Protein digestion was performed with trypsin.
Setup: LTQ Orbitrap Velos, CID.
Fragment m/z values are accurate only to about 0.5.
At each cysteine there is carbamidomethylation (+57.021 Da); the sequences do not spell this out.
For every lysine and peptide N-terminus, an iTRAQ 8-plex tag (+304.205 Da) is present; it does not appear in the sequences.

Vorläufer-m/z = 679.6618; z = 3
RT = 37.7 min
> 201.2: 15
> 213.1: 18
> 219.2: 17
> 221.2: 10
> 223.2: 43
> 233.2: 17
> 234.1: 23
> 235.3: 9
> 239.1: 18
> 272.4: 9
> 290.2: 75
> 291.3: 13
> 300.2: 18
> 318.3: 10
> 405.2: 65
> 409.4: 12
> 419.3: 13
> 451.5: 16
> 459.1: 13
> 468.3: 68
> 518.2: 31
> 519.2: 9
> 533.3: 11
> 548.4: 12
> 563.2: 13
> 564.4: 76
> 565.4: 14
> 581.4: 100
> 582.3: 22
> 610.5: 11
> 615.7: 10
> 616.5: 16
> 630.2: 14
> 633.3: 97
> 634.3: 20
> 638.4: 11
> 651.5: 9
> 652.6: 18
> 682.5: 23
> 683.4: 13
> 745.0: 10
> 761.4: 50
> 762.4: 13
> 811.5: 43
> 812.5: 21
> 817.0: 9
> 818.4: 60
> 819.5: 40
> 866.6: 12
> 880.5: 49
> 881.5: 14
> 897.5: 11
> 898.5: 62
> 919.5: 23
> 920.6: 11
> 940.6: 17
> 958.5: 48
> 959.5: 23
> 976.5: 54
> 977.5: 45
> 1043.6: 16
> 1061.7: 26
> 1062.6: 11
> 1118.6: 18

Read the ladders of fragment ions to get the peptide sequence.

At charge 3+, a precursor m/z of 679.6618 gives a neutral mass of 2035.964 Da.

Stepping through the y ions from the C-terminus, beginning from water plus a proton (19.018):
y2 290.2: +271.2 = a gap that fits D + R (order open)
y3 405.2: +115.0 = D
y4 518.2: +113.0 = L/I
y5 633.3: +115.1 = D
y6 761.4: +128.1 = Q
y7 818.4: +57.0 = G
y8 919.5: +101.1 = T
y9 976.5: +57.0 = G
Taking the last y ion from MH+ leaves 1060.5 = an open gap

b ions in order from the N-terminus, measured from a proton (1.007):
b1 468.3: +467.3 = Y with the terminal +304.21
b2 581.4: +113.1 = L/I
b3 682.5: +101.1 = T
b4 811.5: +129.0 = E
b5 898.5: +87.0 = S
b6 1061.7: +163.2 = Y
b7 1118.6: +56.9 = G

Sequence with mass gaps: YLTESYGTGQDLD{271.2}. L is written for L/I.

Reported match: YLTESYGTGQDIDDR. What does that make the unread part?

271.2 Da is DR, whose residues add up to 271.128.
Whole peptide: calculated 2035.964 Da, measured 2035.964.

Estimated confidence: 0.99
Fragment annotation: y_2 at 290.2, y_3 at 405.2, y_4 at 518.2, y_5 at 633.3, y_6 at 761.4, y_7 at 818.4, y_8 at 919.5, y_9 at 976.5, b_1 at 468.3, b_2 at 581.4, b_3 at 682.5, b_4 at 811.5, b_5 at 898.5, b_6 at 1061.7, b_7 at 1118.6, b_8++ at 610.5, b_12++ at 817.0, b_5-H2O at 880.5, b_6-H2O at 1043.6, y_4 13C at 519.2, b_2 13C at 582.3, y_5 13C at 634.3, b_3 13C at 683.4, y_6 13C at 762.4, b_4 13C at 812.5, y_7 13C at 819.5, b_5-H2O 13C at 881.5, y_8 13C at 920.6, b_6 13C at 1062.6